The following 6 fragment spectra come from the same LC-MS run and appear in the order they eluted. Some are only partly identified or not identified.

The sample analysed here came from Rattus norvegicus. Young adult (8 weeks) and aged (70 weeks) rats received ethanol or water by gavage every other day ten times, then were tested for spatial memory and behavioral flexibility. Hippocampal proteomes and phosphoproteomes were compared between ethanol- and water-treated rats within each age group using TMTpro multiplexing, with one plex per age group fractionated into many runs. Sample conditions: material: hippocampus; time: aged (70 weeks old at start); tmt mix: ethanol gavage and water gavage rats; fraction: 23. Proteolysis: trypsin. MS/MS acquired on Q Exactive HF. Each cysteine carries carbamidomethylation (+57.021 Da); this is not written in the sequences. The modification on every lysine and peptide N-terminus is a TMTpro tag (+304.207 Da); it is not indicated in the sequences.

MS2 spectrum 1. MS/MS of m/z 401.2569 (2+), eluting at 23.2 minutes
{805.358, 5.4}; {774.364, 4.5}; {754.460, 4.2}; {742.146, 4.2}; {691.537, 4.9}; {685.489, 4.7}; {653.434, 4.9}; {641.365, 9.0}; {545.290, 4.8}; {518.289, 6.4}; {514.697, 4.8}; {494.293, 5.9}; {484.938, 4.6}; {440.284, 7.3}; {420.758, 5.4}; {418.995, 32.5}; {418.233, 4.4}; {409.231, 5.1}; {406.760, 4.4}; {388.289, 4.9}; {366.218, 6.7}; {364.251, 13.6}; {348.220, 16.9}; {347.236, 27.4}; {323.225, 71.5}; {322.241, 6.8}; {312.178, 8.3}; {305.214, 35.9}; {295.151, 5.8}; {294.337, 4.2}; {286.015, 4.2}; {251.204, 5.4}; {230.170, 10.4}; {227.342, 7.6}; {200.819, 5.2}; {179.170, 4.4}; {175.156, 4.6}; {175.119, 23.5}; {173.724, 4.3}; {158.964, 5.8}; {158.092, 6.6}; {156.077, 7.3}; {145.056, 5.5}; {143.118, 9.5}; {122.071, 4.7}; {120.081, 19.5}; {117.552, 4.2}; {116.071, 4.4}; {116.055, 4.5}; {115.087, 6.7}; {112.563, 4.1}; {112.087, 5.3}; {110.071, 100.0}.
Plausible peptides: no reliable match

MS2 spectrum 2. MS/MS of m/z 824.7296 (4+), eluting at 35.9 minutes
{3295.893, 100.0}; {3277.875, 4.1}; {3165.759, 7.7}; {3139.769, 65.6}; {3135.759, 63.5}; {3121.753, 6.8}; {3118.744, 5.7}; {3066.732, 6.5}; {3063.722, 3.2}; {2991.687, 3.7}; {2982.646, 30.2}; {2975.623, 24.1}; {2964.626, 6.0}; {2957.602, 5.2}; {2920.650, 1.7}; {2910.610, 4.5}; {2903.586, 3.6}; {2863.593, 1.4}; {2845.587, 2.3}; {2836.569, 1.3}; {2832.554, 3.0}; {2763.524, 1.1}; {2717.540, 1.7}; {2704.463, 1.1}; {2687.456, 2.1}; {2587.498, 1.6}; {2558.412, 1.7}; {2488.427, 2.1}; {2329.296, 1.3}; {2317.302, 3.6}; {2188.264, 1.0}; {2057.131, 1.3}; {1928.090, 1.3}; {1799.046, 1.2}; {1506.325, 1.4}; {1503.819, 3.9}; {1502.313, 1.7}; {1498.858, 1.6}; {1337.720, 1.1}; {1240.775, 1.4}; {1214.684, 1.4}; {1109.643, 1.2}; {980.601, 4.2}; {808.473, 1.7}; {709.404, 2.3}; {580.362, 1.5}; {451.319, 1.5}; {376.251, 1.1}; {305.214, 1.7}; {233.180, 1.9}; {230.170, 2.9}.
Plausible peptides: unassigned

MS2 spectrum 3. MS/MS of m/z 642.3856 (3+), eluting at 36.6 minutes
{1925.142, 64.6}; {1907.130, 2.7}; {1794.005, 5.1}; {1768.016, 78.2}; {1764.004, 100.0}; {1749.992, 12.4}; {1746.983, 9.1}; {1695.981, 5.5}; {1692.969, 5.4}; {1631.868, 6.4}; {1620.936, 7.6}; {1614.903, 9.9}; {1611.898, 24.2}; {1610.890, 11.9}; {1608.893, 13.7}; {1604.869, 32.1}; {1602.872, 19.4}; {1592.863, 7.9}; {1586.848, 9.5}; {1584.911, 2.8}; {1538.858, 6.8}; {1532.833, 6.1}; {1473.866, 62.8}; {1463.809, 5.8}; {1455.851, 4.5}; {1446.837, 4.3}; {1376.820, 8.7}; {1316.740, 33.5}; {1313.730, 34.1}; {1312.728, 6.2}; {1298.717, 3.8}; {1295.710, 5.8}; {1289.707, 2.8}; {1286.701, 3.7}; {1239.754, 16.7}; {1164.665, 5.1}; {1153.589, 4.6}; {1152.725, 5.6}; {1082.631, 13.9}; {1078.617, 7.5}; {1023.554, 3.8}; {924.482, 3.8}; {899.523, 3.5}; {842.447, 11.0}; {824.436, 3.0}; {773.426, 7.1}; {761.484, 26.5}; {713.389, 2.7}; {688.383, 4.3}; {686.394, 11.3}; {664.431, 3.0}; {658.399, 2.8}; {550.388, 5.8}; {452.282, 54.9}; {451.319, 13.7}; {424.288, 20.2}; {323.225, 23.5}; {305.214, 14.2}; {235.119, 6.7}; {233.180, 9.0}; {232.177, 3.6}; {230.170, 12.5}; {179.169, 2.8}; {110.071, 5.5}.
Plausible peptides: no reliable match

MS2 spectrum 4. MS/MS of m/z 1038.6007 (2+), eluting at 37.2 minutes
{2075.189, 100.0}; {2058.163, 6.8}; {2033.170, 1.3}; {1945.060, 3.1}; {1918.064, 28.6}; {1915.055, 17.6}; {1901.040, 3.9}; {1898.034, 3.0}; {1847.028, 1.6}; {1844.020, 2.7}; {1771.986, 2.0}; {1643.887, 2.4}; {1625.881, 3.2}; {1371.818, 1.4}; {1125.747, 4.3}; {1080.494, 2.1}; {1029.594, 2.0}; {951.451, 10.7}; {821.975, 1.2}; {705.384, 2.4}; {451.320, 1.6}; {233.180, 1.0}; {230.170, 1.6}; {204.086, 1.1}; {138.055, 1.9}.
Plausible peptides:
* ERDMDELKK (90%)
Molecular formula: C71[13C]21H157N17[15N]6O27S
Monoisotopic mass: 2075.1867 Da
Peak labels: 951.451 (b5), 1125.747 (y4), 1625.881 (b8), 705.384 (b3), 1080.494 (b6), 1029.594 (precursor-H2O(2+)), 451.320 (y1), 1371.818 (y6), 821.975 (y8(2+))

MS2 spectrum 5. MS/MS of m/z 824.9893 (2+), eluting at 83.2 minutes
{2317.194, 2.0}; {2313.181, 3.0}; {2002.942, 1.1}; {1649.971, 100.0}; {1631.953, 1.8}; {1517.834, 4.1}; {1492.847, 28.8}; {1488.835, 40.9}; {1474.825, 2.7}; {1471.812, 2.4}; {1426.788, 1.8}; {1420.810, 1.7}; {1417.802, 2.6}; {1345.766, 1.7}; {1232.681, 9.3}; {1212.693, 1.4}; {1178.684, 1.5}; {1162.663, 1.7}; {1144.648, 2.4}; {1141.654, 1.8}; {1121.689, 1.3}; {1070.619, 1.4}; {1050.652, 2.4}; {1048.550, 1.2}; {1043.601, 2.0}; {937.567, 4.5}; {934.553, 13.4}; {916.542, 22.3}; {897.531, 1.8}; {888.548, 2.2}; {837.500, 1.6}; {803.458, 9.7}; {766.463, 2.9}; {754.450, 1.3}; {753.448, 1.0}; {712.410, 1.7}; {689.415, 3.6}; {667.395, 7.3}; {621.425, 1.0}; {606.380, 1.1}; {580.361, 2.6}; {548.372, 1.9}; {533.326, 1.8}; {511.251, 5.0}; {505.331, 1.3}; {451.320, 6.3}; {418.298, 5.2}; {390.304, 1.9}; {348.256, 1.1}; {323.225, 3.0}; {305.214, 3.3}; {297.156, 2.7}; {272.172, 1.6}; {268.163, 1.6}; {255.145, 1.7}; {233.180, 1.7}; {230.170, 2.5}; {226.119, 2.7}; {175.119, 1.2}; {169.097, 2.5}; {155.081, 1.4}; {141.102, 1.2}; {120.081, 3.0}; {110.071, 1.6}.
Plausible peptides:
* LSTFAILAQQPR (90%)
Molecular formula: C69[13C]7H126N18[15N]2O20
Monoisotopic mass: 1647.9633 Da
Peak labels: 418.298 (b1), 937.567 (b6), 305.214 (intact tag), 120.081 (immonium F), 1144.648 (y10), 1050.652 (b7), 1043.601 (y9), 390.304 (a1), 255.145 (y2-NH3), 712.410 (y6), 272.172 (y2), 505.331 (b2), 1121.689 (b8), 175.119 (y1), 606.380 (b3), 753.448 (b4)

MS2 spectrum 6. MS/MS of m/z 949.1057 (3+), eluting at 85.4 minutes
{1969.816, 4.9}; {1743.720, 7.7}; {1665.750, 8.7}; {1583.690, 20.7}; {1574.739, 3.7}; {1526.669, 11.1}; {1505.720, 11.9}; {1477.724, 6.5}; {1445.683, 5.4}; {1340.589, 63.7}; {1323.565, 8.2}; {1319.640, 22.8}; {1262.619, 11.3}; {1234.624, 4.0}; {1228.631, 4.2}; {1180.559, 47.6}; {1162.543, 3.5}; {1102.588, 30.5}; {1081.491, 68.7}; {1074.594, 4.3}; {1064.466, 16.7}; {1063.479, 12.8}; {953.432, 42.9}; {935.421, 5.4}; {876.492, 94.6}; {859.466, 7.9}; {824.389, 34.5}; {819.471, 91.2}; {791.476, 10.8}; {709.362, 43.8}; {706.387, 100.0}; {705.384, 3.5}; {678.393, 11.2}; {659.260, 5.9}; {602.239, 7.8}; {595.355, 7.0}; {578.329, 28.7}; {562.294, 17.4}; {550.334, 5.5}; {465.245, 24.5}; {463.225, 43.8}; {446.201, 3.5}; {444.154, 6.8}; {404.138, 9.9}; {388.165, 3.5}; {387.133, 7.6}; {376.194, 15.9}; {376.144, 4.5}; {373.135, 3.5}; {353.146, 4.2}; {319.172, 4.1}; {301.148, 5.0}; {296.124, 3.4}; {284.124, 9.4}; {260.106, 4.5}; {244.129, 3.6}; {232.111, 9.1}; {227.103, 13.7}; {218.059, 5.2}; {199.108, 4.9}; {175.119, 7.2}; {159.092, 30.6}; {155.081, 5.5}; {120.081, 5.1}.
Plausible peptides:
* CLQLGPECGWCVQEDFVSGGSR (99%)
Molecular formula: C114[13C]7H186N32[15N]2O39S3
Monoisotopic mass: 2844.2954 Da
Peak labels: 706.387 (b3), 876.492 (b5), 819.471 (b4), 1081.491 (y10), 1340.589 (y12), 1180.559 (y11), 463.225 (y5), 709.362 (y7), 953.432 (y9), 824.389 (y8), 159.092 (immonium W), 1102.588 (b7), 578.329 (b2), 465.245 (b1), 1319.640 (b9), 1583.690 (y14), 562.294 (y6), 1064.466 (y10-NH3), 376.194 (y4), 227.103 (internal PE), 1063.479 (y10-H2O), 1505.720 (b10), 1262.619 (b8), 678.393 (a3), 1526.669 (y13), 791.476 (a4), 404.138 (internal CGW), 284.124 (internal GPE), 232.111 (internal CV-CO), 1665.750 (b11), 1323.565 (y12-NH3), 859.466 (b5-NH3), 1743.720 (y15), 387.133 (internal PEC), 175.119 (y1), 444.154 (internal GPEC), 1477.724 (a10), 155.081 (internal GP), 550.334 (a2), 935.421 (y9-H2O), 218.059 (internal CG), 120.081 (immonium F), 301.148 (internal VSGG), 1969.816 (y17), 199.108 (internal PE-CO), 260.106 (internal CV), 1074.594 (a7), 319.172 (y3), 1234.624 (a8), 244.129 (internal VSG), 388.165 (internal CVQ), 446.201 (y5-NH3), 373.135 (internal QED), 1162.543 (y11-H2O)